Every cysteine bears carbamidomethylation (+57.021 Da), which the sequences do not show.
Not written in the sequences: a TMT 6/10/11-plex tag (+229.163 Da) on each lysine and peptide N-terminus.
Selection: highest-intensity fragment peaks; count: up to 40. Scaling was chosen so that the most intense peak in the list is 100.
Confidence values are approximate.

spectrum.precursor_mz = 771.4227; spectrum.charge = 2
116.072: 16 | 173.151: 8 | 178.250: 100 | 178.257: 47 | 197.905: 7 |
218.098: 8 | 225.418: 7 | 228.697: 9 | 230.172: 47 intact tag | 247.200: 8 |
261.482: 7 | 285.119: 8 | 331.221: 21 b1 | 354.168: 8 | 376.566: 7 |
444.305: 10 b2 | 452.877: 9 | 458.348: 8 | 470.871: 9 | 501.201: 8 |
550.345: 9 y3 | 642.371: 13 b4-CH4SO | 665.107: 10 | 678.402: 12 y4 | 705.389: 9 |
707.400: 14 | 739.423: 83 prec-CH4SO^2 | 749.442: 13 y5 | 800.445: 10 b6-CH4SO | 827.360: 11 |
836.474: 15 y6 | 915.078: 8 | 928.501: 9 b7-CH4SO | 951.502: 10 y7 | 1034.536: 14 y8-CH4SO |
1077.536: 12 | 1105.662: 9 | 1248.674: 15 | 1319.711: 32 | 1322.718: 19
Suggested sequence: TLM[Oxidation]DSAQSSK
Estimated probability: 0.90
Modifications: oxidation on M3; Monoisotopic mass: 1540.8173 Da; Intensity explained: 39%; Bond coverage: 7 of 9; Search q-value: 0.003; Protein match: Twitching motility protein (Dhaf_3527, B8FQ84); Observed mass: 1540.831 Da

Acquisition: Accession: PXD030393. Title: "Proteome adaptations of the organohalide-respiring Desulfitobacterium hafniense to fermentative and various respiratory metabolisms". Source species: Desulfitobacterium hafniense DCB-2. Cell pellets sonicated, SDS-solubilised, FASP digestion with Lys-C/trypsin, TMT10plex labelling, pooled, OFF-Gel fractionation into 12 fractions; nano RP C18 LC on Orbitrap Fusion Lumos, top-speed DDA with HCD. Proteolysis was carried out with trypsin. For these measurements the instrument was Orbitrap Fusion Lumos and fragmentation was done by HCD.